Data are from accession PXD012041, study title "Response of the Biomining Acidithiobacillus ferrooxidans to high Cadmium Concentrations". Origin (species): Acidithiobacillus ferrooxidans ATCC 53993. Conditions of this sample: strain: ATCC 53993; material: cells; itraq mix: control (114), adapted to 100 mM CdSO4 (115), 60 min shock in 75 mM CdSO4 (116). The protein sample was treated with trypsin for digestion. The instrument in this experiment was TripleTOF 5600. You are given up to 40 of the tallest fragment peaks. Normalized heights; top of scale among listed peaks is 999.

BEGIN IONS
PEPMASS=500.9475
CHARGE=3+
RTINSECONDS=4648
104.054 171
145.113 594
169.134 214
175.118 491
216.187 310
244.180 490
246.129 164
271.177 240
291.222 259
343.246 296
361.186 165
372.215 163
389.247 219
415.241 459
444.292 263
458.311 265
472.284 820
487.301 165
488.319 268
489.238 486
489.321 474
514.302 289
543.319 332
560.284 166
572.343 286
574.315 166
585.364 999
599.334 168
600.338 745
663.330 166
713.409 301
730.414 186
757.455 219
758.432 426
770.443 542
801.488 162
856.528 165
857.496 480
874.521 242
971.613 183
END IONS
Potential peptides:
1. (itraq4)-VVEQMGGAPVTIR | high
Modifications: an iTRAQ 4-plex tag on the N-terminus | Elemental formula: C62[13C]3H113N18[15N]O19S | Calculated monoisotopic mass: 1499.8252 Da | Precursor mass error: -3.0 ppm | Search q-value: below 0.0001 | Neutral mass: 1499.821 Da | Order taken from the database: G6-A8, T11-I12
Fragment ions: {"104.05": "immonium M", "175.12": "y1", "216.19": "a1", "244.18": "b1", "271.18": "y2-NH3", "343.25": "b2", "372.22": "y3-NH3", "389.25": "y3", "444.29": "a3", "472.28": "b3", "488.32": "y4", "585.36": "y5", "600.34": "b4", "770.44": "y8"}